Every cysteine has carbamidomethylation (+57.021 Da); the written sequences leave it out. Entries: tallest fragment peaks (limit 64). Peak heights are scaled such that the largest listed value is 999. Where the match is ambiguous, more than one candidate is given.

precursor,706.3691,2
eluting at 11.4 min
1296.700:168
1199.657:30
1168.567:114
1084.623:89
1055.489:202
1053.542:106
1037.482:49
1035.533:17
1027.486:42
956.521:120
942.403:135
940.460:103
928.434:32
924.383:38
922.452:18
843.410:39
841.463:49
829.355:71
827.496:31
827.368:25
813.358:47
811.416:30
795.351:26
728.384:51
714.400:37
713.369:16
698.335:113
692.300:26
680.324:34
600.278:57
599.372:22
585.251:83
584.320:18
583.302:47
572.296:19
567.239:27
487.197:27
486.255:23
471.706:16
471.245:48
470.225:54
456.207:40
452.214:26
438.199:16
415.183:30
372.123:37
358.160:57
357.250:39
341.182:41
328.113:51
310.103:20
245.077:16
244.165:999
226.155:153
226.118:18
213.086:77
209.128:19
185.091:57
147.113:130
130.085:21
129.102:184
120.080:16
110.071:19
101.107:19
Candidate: DPDKEIDELIPK (very strong, 99%)
PTMs: none
Formula: C62H102N14O23
Mass error: -0.4 ppm
Bonds covered: 11 of 11
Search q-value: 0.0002
Marked peaks: 101.107: imm K, 129.102: y1-H2O, 130.085: y1-NH3, 147.113: y1, 185.091: a2, 213.086: b2, 226.155: y2-H2O, 244.165: y2, 245.077: internal-DE, 310.103: b3-H2O, 328.113: b3, 341.182: internal-PDK, 357.250: y3, 358.160: internal-EID, 438.199: b4-H2O, 456.207: b4, 470.225: internal-PDKE, 471.245: internal-IDEL, 471.706: b8^2, 486.255: internal-DKEI, 567.239: b5-H2O, 585.251: b5, 599.372: y5, 680.324: b6-H2O, 698.335: b6, 714.400: y6, 795.351: b7-H2O, 813.358: b7, 942.403: b8, 956.521: y8, 1027.486: a9, 1037.482: b9-H2O, 1055.489: b9, 1084.623: y9, 1168.567: b10, 1199.657: y10, 1296.700: y11

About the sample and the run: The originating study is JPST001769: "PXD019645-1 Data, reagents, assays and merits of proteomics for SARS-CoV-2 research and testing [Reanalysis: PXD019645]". The sample was digested using trypsin. Run on Orbitrap Fusion Lumos.